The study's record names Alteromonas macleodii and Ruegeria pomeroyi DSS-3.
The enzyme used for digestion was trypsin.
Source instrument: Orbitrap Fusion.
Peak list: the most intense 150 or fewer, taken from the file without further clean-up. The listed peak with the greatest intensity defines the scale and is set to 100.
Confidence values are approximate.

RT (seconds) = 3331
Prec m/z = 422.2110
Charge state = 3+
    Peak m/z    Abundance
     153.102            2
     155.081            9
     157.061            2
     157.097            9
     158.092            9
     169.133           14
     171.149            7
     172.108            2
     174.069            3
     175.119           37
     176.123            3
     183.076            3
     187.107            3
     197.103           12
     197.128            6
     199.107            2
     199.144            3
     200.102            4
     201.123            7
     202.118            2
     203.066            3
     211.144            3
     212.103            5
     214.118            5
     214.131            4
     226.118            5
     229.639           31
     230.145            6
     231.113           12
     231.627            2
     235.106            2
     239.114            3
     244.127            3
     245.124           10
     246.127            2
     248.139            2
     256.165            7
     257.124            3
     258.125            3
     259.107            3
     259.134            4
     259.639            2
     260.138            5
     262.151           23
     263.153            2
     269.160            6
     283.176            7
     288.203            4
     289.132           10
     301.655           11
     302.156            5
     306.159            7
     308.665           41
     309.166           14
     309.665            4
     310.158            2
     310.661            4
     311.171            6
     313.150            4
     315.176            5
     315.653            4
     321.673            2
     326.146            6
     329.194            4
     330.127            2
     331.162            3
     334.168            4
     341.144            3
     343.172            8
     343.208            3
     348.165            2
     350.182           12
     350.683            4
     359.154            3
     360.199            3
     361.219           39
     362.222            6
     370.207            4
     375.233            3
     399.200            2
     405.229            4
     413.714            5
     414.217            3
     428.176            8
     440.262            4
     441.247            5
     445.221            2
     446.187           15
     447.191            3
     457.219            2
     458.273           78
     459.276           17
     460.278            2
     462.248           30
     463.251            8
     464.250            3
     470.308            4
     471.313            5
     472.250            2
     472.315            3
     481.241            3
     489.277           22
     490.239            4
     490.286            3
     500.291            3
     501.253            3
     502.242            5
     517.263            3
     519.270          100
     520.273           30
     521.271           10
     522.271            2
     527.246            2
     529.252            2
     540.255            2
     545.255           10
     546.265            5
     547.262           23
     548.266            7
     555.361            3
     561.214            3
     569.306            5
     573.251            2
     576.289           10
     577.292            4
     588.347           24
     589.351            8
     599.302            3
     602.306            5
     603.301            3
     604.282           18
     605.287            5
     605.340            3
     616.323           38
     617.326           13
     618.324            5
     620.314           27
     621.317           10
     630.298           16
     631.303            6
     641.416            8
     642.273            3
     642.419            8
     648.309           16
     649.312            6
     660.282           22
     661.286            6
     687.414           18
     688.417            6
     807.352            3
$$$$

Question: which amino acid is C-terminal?
R (arginine).

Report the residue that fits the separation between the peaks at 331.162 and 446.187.
Observed 115.025, residue mass 115.027, matched to aspartate (D).

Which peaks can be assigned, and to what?
- y1, 175.119
- y2, 262.151
- y3, 361.219
- y4, 458.273
- y4^2, 229.639
- y5, 605.340
- b2, 203.066
- b3, 331.162
- b4, 446.187
- b5, 545.255
- b6, 660.282
- b7, 807.352
- b9^2, 502.242
- y1-17, 158.092
- y2-17, 245.124
- y3-18, 343.208
- y3-18^2, 172.108
- y4-18, 440.262
- y4-17, 441.247
- b3-18, 313.150
- b4-18, 428.176
- b5-18, 527.246
- b6-18, 642.273
- a5, 517.263
- internal DVD, 330.127
- internal DKD, 359.154
- y1 iso1, 176.123
- y2-17 iso1, 246.127
- y2 iso1, 263.153
- y3 iso1, 362.222
- b4 iso1, 447.191
- y4 iso1, 459.276
- y4 iso2, 460.278
- b6 iso1, 661.286

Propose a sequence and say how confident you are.
SDKDVDFPVSR (confidence 99%)